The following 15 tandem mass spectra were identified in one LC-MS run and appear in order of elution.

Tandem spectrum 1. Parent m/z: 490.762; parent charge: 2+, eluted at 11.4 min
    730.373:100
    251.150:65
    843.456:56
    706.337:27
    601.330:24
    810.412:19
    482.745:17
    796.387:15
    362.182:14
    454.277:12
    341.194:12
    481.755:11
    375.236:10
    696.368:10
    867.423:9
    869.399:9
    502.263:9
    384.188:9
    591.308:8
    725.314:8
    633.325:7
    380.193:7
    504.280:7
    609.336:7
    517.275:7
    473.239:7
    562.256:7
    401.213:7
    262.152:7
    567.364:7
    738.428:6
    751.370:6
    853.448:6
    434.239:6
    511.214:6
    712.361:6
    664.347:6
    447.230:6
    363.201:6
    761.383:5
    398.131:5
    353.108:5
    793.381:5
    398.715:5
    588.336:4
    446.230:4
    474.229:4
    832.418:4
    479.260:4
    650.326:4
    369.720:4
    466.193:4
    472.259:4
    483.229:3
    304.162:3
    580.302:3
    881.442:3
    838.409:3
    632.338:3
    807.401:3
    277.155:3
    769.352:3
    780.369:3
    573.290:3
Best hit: HLEVTPER (confidence 0.99)
Molecular formula: C42H69N13O14; Monoisotopic mass: 979.5087 Da; Residues the ladder does not order: E7-R8
Fragment ions: 251.15 b(2), 304.16 y(2), 362.18 b(3)-H2O, 380.19 b(3), 384.19 y(3)-NH3, 401.21 y(3), 479.26 b(4), 481.76 prec-H2O++, 502.26 y(4), 601.33 y(5), 712.36 y(6)-H2O, 730.37 y(6), 843.46 y(7)
Apparently also in the isolation window: EDGNILGHK (2+, m/z 491.75): 341.19 y(3), 454.28 y(4), 567.36 y(5), 738.43 y(7), 853.45 y(8)

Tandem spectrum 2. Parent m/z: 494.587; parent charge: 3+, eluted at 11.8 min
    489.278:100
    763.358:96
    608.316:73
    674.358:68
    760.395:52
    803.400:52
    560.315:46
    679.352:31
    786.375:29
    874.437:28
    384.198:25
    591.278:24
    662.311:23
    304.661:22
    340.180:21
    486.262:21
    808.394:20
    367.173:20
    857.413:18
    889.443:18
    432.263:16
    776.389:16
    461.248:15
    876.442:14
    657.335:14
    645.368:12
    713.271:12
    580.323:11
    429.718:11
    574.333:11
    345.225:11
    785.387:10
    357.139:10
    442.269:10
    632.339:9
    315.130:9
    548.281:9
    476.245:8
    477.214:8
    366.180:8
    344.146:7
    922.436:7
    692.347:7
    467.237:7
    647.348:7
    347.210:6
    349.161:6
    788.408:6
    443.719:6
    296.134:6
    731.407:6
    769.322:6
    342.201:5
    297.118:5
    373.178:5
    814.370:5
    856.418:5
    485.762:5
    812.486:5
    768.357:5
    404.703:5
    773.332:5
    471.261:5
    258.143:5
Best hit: HASAQIAENAGSVAR (confidence 0.99)
Molecular formula: C60H100N22O22; Monoisotopic mass: 1480.7383 Da; Residues the ladder does not order: H1-S3, Q5-I6, G11-S12, V13-R15
Fragment ions: 258.14 internal SVA, 296.13 b(3), 297.12 internal AEN-H2O, 304.66 b(6)++, 315.13 internal AEN, 340.18 b(7)++, 345.23 y(3), 349.16 b(4)-H2O, 367.17 b(4), 404.70 b(8)++, 489.28 y(5), 560.32 y(6), 580.32 a(6), 608.32 b(6), 657.34 y(7)-NH3, 674.36 y(7), 679.35 b(7), 785.39 y(8)-H2O, 786.38 y(8)-NH3, 803.40 y(8), 808.39 b(8), 857.41 y(9)-NH3, 874.44 y(9), 922.44 b(9)
Apparently also in the isolation window: VEDALNATR (2+, m/z 494.76): 344.15 b(3), 461.25 y(4), 574.33 y(5), 645.37 y(6), 760.40 y(7), 889.44 y(8)

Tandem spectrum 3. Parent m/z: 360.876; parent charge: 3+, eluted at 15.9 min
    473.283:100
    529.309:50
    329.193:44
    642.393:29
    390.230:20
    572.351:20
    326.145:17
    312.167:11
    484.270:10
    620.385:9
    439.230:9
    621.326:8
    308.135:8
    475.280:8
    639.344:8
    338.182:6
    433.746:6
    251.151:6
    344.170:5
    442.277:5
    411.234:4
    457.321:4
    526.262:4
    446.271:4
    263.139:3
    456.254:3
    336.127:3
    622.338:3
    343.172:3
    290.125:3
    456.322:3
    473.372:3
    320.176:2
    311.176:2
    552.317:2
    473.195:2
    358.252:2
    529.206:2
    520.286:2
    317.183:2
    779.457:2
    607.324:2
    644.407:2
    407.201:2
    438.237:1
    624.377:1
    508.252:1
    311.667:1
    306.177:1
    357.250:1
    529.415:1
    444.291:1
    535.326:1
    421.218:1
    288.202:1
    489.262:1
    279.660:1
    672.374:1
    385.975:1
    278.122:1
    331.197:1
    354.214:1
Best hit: LTSHISIPGR (confidence 0.99)
Molecular formula: C47H81N15O14; Monoisotopic mass: 1079.6087 Da; Residues the ladder does not order: P8-R10
Fragment ions: 251.15 internal HI, 308.14 internal TSH-H2O, 312.17 y(3)-NH3, 320.18 b(6)++, 326.15 internal TSH, 329.19 y(3), 338.18 internal SHI, 390.23 y(7)++, 411.23 a(4), 421.22 b(4)-H2O, 433.75 y(8)++, 439.23 b(4), 442.28 y(4), 484.27 y(9)++, 529.31 y(5), 552.32 b(5), 624.38 y(6)-H2O, 639.34 b(6), 642.39 y(6), 779.46 y(7)

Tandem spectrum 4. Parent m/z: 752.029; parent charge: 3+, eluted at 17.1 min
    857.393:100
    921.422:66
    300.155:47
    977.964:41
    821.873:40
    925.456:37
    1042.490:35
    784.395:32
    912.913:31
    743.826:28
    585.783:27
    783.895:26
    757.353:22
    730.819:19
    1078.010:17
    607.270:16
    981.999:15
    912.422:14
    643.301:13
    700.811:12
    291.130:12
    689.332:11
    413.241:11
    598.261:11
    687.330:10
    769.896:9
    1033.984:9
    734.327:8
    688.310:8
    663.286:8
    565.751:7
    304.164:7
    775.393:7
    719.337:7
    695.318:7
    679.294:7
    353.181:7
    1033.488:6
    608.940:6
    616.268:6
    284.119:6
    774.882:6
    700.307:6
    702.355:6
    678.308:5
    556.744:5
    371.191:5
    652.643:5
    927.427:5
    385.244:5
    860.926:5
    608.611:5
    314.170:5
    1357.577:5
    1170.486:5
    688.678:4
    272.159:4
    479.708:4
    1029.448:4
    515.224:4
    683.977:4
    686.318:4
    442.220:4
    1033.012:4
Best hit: VAELQAELDDSRGAASHAEER (confidence 0.99)
Molecular formula: C91H148N30O37; Monoisotopic mass: 2253.0622 Da; Protein match: Response regulator homolog (frzS, O68522); Protein positions: 290-310; Taxon: Myxococcus xanthus; Residues the ladder does not order: S11-R12, G13-E19, E20-R21
Fragment ions: 272.16 a(3), 300.16 b(3), 304.16 y(2), 314.17 internal AEL, 353.18 internal ELQ-H2O, 371.19 internal ELQ, 385.24 a(4), 413.24 b(4), 585.78 y(11)++, 643.30 y(12)++, 700.81 y(13)++, 757.35 y(14)++, 821.87 y(15)++, 857.39 y(16)++, 912.42 y(17)-H2O++, 912.91 y(17)-NH3++, 921.42 y(17)++, 927.43 y(9), 977.96 y(18)++, 1033.49 y(19)-H2O++, 1033.98 y(19)-H2O++ isotope, 1042.49 y(19)++, 1078.01 y(20)++

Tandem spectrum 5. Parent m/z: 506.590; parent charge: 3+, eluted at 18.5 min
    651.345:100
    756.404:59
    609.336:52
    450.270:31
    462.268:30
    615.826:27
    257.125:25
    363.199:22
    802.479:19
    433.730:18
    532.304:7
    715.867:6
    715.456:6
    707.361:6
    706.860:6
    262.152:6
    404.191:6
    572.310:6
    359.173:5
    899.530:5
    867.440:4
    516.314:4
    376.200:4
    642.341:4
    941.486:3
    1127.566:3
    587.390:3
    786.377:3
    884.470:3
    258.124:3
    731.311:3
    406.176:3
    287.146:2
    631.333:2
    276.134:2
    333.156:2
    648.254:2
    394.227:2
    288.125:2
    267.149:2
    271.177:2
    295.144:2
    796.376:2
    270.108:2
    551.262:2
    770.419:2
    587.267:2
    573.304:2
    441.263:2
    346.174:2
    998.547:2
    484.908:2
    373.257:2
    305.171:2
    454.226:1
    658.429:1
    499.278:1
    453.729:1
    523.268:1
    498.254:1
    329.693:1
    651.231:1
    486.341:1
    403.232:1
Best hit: SEASENIRDIVER (confidence 0.99)
Molecular formula: C61H104N20O25; Monoisotopic mass: 1516.7481 Da; Protein match: Carbonic anhydrase (HNV28_06315, A0A4Y6C3U4); Protein positions: 128-140; Taxon: Myxococcus xanthus; Residues the ladder does not order: E5-I7, R8-D9, V11-R13
Fragment ions: 270.11 b(3)-H2O, 394.23 y(6)++, 403.23 y(3), 516.31 y(4), 572.31 y(9)++, 615.83 y(10)++, 642.34 y(11)-H2O++, 651.35 y(11)++, 706.86 y(12)-H2O++, 707.36 y(12)-NH3++, 715.87 y(12)++, 770.42 y(6)-NH3
Apparently also in the isolation window: AGQFFVTSR (2+, m/z 506.76): 257.13 b(3), 262.15 y(2), 363.20 y(3), 404.19 b(4), 462.27 y(4), 551.26 b(5), 609.34 y(5), 756.40 y(6), 941.49 y(8)

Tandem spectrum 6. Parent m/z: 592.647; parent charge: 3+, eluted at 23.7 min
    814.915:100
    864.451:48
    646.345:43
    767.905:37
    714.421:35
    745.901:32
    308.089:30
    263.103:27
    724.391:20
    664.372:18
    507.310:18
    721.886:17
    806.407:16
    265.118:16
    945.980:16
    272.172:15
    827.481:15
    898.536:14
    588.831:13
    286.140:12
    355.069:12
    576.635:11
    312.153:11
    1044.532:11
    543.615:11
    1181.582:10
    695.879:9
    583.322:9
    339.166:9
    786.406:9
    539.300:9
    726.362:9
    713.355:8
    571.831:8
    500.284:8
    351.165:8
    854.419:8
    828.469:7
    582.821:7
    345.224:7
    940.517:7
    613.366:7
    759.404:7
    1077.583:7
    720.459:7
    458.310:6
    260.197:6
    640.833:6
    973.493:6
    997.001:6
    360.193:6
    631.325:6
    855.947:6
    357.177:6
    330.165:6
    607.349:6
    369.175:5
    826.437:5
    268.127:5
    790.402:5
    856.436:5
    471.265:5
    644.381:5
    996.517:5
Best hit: GEVPLVHADVDADIVAR (confidence 0.90)
Molecular formula: C77H126N22O26; Monoisotopic mass: 1774.9214 Da; Residues the ladder does not order: G1-V3, P4-L5, D9-V10, A12-D13, V15-R17
Fragment ions: 268.13 b(3)-H2O, 286.14 b(3), 345.22 y(3), 458.31 y(4), 640.83 y(12)++, 644.38 y(6), 745.90 y(14)++, 759.40 y(7), 973.49 y(9), 1044.53 y(10), 1181.58 y(11)

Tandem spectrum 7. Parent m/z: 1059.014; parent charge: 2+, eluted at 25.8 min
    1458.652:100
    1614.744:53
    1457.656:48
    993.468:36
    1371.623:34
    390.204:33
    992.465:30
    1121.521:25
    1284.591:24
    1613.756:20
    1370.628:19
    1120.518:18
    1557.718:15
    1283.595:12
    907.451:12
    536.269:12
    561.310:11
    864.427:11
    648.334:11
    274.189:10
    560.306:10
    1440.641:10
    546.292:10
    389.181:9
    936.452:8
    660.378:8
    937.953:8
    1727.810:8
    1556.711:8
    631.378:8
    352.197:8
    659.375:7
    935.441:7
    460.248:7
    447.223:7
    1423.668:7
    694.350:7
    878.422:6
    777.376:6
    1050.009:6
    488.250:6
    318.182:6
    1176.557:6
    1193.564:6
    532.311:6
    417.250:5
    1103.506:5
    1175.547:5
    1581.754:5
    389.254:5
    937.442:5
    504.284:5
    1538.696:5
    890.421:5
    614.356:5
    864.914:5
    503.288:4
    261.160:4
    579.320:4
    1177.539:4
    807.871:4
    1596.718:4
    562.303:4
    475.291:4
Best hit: LEFLGVSSYQGGTESTGEVR as its M+1 isotope (confidence 0.90)
Molecular formula: C91H142N24O34; Monoisotopic mass: 2115.0120 Da; Residues the ladder does not order: L1-E2, G17-E18, V19-R20
Fragment ions: 261.16 internal FL, 274.19 y(2), 318.18 internal FLG, 390.20 b(3), 417.25 internal FLGV, 447.22 internal EFLG, 460.25 y(4), 475.29 a(4), 503.29 b(4), 532.31 a(5), 560.31 b(5), 561.31 y(5), 648.33 y(6), 659.38 b(6), 660.38 b(6) isotope, 777.38 y(7), 878.42 y(8), 935.44 y(9), 936.45 y(9) isotope, 937.44 y(18)++, 992.47 y(10), 993.47 y(19)-NH3++, 1050.01 prec-NH3++, 1103.51 y(11)-NH3, 1120.52 y(11), 1121.52 y(11) isotope, 1283.60 y(12), 1284.59 y(12) isotope, 1370.63 y(13), 1371.62 y(13) isotope, 1440.64 y(14)-NH3, 1457.66 y(14), 1458.65 y(14) isotope, 1538.70 b(15)-NH3, 1556.71 y(15), 1557.72 y(15) isotope, 1596.72 y(16)-NH3, 1613.76 y(16)

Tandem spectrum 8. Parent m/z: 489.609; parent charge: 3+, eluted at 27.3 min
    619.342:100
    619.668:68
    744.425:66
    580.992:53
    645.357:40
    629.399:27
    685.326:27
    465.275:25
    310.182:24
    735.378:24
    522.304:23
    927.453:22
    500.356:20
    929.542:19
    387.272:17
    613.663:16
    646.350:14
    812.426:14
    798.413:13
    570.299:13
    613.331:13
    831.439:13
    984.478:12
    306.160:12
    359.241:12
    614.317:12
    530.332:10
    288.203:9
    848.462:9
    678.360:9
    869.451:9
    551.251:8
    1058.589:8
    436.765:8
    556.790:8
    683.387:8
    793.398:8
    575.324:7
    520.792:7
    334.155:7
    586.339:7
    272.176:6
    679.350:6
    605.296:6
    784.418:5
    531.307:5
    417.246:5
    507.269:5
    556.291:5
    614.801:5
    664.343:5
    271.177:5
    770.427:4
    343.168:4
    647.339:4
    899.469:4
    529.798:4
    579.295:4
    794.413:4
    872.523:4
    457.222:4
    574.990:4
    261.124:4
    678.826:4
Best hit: ALGHQLDLPYLAR (confidence 0.90)
Molecular formula: C67H107N19O18; Monoisotopic mass: 1465.8041 Da; Residues the ladder does not order: A1-Q5, L6-D7, L11-R13
Fragment ions: 310.18 y(5)++, 359.24 y(3), 507.27 b(5), 522.30 y(4), 735.38 b(7), 831.44 b(8)-NH3, 848.46 b(8)
Apparently also in the isolation window: VDGQRVEIEGKDEIVLR (4+, m/z 489.52): 288.20 y(2), 387.27 y(3), 500.36 y(4), 629.40 y(5), 744.43 y(6), 872.52 y(7), 929.54 y(8), 1058.59 y(9)

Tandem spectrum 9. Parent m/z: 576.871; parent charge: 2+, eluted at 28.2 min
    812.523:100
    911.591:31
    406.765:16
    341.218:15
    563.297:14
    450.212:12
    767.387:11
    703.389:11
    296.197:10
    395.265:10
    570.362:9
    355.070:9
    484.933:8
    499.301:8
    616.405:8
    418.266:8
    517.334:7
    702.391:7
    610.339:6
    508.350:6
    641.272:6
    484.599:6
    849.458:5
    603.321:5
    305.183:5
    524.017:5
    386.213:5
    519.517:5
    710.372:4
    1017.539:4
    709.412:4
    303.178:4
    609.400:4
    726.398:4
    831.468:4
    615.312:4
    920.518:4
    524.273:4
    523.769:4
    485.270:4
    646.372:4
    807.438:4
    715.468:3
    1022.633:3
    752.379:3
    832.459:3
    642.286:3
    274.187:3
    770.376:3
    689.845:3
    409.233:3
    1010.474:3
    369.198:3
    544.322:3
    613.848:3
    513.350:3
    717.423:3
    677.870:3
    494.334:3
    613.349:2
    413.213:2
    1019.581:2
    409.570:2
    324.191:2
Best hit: LQVPVVVLTGK (confidence 0.99)
Molecular formula: C54H97N13O14; Monoisotopic mass: 1151.7278 Da; Residues the ladder does not order: L1-Q2, T9-K11
Fragment ions: 296.20 internal VPV, 305.18 y(3), 324.19 b(3)-NH3, 341.22 b(3), 395.27 internal VPVV, 406.77 y(8)++, 418.27 y(4), 508.35 internal PVVVL, 517.33 y(5), 609.40 internal PVVVLT, 616.41 y(6), 715.47 y(7), 812.52 y(8), 911.59 y(9)
Apparently also in the isolation window: KLGTGLFGGEGFIM(+15.99)QR (3+, m/z 576.30): 303.18 y(2), 450.21 y(3), 563.30 y(4), 570.36 b(6), 767.39 y(6), 831.47 b(9), 1010.47 y(9), 1017.54 b(11)

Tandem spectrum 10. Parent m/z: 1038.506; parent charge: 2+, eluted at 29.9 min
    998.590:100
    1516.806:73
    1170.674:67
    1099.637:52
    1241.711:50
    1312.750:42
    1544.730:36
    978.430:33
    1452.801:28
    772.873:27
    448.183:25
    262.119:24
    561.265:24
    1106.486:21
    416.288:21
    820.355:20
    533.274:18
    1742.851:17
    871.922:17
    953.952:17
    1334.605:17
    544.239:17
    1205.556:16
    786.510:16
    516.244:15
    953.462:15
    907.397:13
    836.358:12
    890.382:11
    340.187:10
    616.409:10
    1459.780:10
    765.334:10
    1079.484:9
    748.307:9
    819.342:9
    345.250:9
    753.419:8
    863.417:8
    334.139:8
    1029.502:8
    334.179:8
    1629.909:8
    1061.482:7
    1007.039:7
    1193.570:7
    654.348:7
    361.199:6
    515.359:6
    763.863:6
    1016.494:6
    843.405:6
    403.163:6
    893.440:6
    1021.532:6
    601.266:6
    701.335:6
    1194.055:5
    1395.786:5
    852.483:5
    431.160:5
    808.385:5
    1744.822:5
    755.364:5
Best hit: GIYPTPIEVQGTPC(+57.02)MAWR (confidence 0.99)
Molecular formula: C93H142N24O26S2; Monoisotopic mass: 2074.9969 Da; Protein match: Cyclic nucleotide-binding domain protein (MXAN_6249, Q1CYZ5); Protein positions: 359-376; Taxon: Myxococcus xanthus; Residues the ladder does not order: G1-I2, P4-T5, P6-I7, G11-T12, P13-A16, W17-R18
Fragment ions: 334.18 b(3), 340.19 internal PIE, 361.20 y(2), 763.86 y(13)-H2O++, 772.87 y(13)++, 820.36 y(6), 863.42 y(15)-NH3++, 871.92 y(15)++, 953.46 y(16)++, 978.43 y(8), 1029.50 prec-H2O++, 1106.49 y(9), 1205.56 y(10), 1334.61 y(11), 1544.73 y(13), 1742.85 y(15)
Apparently also in the isolation window: GEFNIGM(+15.99)AAATPDGLTVAVVK (2+, m/z 1039.03): 334.14 b(3), 345.25 y(3), 416.29 y(4), 448.18 b(4), 515.36 y(5), 561.27 b(5), 786.51 y(8), 836.36 b(8), 907.40 b(9), 998.59 y(10), 1079.48 b(11), 1099.64 y(11), 1170.67 y(12), 1241.71 y(13), 1312.75 y(14), 1459.78 y(15), 1516.81 y(16)

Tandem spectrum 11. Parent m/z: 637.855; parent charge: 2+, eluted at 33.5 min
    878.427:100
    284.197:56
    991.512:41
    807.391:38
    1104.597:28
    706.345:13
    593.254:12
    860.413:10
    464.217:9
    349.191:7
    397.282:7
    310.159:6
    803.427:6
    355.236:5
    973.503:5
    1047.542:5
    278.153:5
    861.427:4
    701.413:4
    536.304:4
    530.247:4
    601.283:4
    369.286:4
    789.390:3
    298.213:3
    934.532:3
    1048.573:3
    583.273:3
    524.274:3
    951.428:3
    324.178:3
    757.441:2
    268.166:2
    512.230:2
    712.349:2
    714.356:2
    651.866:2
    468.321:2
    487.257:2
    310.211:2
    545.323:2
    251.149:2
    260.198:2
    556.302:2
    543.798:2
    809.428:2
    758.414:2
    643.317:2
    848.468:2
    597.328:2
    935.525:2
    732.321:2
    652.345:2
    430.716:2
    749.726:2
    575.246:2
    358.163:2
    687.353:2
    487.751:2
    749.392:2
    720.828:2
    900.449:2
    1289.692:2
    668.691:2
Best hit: AVLIATLEDAMK (confidence 0.99)
Molecular formula: C56H99N13O18S; Monoisotopic mass: 1273.6952 Da; Protein match: Transcription termination/antitermination protein NusA (nusA, A0AAE6KRH6); Protein positions: 28-39; Taxon: Myxococcus xanthus; Residues the ladder does not order: A1-V2, M11-K12
Fragment ions: 278.15 y(2), 284.20 b(3), 298.21 internal LIA, 349.19 y(3), 358.16 internal LED, 369.29 a(4), 397.28 b(4), 430.72 y(8)-H2O++, 464.22 y(4), 468.32 b(5), 487.26 y(9)-H2O++, 487.75 y(9)-NH3++, 543.80 y(10)-H2O++, 575.25 y(5)-H2O, 593.25 y(5), 706.35 y(6), 807.39 y(7), 860.41 y(8)-H2O, 878.43 y(8), 973.50 y(9)-H2O, 991.51 y(9), 1104.60 y(10)

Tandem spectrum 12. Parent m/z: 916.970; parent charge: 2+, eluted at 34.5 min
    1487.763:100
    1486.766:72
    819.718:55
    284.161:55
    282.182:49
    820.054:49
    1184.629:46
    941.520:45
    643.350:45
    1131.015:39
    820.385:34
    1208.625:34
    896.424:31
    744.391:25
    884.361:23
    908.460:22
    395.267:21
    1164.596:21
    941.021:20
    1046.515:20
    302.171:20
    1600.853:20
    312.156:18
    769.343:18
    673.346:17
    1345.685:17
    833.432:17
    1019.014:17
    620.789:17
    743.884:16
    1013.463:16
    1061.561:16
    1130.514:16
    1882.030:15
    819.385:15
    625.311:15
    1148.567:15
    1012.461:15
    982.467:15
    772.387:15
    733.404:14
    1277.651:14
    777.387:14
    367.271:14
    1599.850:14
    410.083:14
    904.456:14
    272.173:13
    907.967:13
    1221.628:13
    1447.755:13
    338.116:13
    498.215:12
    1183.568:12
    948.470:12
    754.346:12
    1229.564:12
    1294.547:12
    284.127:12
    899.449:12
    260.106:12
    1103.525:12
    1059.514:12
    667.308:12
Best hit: IAAMTHFLDTEALFPR (confidence 0.90)
Molecular formula: C84H129N21O23S; Monoisotopic mass: 1831.9291 Da; Residues the ladder does not order: I1-T5, D9-F14, P15-R16
Fragment ions: 272.17 y(2), 625.31 b(6), 673.35 y(11)++, 772.39 b(7), 907.97 prec-H2O++, 908.46 prec-NH3++, 948.47 y(8), 982.47 b(9)-H2O, 1061.56 y(9), 1208.63 y(10), 1345.69 y(11)

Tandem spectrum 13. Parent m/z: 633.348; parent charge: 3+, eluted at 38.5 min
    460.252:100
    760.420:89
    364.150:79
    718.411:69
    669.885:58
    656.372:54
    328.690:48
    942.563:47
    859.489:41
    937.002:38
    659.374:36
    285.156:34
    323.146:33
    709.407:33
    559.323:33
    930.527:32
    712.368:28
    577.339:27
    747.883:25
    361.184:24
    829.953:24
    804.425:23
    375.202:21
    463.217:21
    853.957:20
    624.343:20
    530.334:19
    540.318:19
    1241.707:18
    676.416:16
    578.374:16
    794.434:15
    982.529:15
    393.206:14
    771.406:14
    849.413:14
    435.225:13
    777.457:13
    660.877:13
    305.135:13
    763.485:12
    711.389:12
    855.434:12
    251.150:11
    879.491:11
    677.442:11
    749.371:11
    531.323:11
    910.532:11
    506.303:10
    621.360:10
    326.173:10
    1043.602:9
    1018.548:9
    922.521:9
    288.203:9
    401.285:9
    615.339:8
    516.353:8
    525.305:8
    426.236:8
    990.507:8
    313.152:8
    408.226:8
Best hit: TDFVPPPTLAVTEELLR (confidence 0.99)
Molecular formula: C87H140N20O27; Monoisotopic mass: 1897.0197 Da; Residues the ladder does not order: T1-F3, P7-T8, L16-R17
Fragment ions: 288.20 y(2), 364.15 b(3), 401.29 y(3), 435.23 a(4), 463.22 b(4), 530.33 y(4), 621.36 y(11)++, 659.37 y(5), 660.88 y(12)-H2O++, 669.89 y(12)++, 709.41 y(13)-H2O++, 718.41 y(13)++, 760.42 y(6), 855.43 b(8), 859.49 y(7), 930.53 y(8), 1043.60 y(9), 1241.71 y(11)
Apparently also in the isolation window: KLHLSLAFNPSHLEAVDPVVEGR (4+, m/z 632.84): 361.18 y(3), 460.25 y(4), 559.32 y(5), 656.37 y(6), 763.49 b(7)

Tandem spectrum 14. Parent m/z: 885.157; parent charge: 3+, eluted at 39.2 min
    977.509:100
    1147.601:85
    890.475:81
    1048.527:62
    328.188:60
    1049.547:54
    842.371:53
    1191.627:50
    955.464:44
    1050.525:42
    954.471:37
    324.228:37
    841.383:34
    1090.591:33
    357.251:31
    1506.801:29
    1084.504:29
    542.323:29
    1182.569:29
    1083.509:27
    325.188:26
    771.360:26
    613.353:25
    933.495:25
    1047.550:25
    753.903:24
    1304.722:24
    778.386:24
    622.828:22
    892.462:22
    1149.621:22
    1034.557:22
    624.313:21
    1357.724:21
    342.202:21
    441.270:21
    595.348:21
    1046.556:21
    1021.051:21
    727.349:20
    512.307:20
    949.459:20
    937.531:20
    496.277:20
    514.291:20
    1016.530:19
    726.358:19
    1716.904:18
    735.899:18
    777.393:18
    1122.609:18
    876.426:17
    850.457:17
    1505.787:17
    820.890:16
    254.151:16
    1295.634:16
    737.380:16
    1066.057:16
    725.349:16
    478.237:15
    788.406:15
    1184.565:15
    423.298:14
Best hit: VEVLATPINPSDILTLSGQYGQLPK (confidence 0.99)
Molecular formula: C120H197N29O38; Monoisotopic mass: 2652.4374 Da; Protein match: enoyl-[acyl-carrier-protein] reductase (MXAN_0845, Q1DE16); Protein positions: 33-57; Taxon: Myxococcus xanthus; Residues the ladder does not order: V1-V3, P7-N9, P10-I13, G18-Y20, G21-Q22, L23-K25
Fragment ions: 325.19 internal PIN, 328.19 b(3), 342.20 internal EVL, 357.25 y(3), 441.27 b(4), 512.31 b(5), 542.32 y(5), 595.35 b(6)-H2O, 613.35 b(6), 850.46 y(16)-NH3++, 890.48 y(8), 937.53 b(9), 977.51 y(9), 1021.05 y(19)++, 1090.59 y(10), 1191.63 y(11), 1304.72 y(12), 1716.90 y(16)

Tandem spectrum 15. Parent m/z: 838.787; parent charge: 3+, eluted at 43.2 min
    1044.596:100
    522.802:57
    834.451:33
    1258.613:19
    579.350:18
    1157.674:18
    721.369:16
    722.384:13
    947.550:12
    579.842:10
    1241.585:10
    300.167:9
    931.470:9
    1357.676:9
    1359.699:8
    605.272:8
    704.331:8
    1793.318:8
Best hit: GSMSEIVNIVGGGGVLPLITSEVASK (confidence 0.90)
Molecular formula: C109H188N28O37S; Monoisotopic mass: 2513.3411 Da; Residues the ladder does not order: G1-I6, N8-I9, V10-G14, T20-K26
Fragment ions: 522.80 y(10)++, 579.35 y(11)++, 605.27 b(6), 704.33 b(7), 721.37 y(7), 834.45 y(8), 931.47 b(9), 947.55 y(9), 1044.60 y(10), 1157.67 y(11), 1241.59 b(14)-NH3, 1258.61 b(14), 1357.68 b(15)

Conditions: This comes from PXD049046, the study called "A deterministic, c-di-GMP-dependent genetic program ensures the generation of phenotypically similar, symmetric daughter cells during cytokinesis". The sample is from Myxococcus xanthus. Cells with biotin 100 µM and cephalexin 35 µg/ml for 4 h; RIPA lysis, streptavidin bead enrichment, on-bead trypsin digest, C18 desalting; nanoLC C18 40 min gradient, Orbitrap Exploris 480, data-dependent acquisition. Experimental condition: material: cells; treatment: biotin 100 µM and cephalexin 35 µg/ml; time: 4 h; medium: 1% CTT liquid medium; extract: streptavidin enrichment of biotinylated proteins, on-bead tryptic digest. Enzyme: trypsin. Fragmentation: HCD; instrument: Orbitrap Exploris 480.